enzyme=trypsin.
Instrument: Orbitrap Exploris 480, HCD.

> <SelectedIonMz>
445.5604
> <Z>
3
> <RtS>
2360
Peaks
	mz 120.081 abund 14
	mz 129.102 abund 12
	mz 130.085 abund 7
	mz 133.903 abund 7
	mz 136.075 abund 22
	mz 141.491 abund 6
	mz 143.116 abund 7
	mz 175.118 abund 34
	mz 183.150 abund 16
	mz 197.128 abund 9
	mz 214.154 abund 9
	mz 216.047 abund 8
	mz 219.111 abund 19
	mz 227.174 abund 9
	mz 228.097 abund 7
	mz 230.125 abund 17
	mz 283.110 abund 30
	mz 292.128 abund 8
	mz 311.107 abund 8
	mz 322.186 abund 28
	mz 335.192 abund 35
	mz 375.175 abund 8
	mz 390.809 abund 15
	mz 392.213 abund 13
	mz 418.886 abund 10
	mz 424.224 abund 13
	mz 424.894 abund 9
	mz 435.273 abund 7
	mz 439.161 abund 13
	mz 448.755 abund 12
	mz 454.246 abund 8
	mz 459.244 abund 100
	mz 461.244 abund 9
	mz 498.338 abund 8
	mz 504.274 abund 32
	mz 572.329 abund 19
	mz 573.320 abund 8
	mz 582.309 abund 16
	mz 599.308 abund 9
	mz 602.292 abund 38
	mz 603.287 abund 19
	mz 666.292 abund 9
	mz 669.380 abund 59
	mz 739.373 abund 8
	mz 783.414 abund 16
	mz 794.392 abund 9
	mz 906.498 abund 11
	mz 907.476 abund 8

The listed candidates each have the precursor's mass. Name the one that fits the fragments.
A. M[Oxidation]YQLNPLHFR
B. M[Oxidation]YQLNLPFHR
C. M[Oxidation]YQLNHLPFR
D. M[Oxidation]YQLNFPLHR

Result: A, M[Oxidation]YQLNPLHFR.

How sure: firm
Marked peaks: 175.12 y1; 322.19 y2; 459.24 y3; 230.13 y3^2; 572.33 y4; 669.38 y5; 335.19 y5^2; 783.41 y6; 392.21 y6^2; 448.76 y7^2; 311.11 b2; 439.16 b3; 666.29 b5; 504.27 y8-NH3^2; 602.29 b5-CH4SO; 283.11 a2; 424.22 precursor-CH4SO^3; 292.13 int YQ; 120.08 F immonium; 136.08 Y immonium